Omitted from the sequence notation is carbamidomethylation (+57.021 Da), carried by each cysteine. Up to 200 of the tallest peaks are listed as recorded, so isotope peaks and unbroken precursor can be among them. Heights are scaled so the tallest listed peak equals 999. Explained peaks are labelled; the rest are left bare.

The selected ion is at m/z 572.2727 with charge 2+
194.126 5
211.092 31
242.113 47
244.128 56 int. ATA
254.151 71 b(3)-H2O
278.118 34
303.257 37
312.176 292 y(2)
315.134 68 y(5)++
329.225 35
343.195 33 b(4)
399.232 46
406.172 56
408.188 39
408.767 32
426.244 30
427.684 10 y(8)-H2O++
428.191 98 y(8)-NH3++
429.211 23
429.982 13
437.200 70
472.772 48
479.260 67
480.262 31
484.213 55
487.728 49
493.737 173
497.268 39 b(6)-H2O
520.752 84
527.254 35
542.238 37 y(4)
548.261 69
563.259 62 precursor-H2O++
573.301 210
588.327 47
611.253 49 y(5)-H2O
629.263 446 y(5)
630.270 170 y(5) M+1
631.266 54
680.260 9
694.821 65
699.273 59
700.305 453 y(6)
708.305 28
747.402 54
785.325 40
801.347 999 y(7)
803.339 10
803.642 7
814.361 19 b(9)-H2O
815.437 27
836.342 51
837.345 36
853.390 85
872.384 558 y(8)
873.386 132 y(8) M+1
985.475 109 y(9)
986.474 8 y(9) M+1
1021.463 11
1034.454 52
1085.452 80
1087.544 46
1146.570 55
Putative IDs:
1. ASIATASN[Deamidated]DHR - 80%

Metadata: The sample originates from Flavobacterium johnsoniae. Proteins were proteolysed with trypsin. Instrument of acquisition: timsTOF Pro.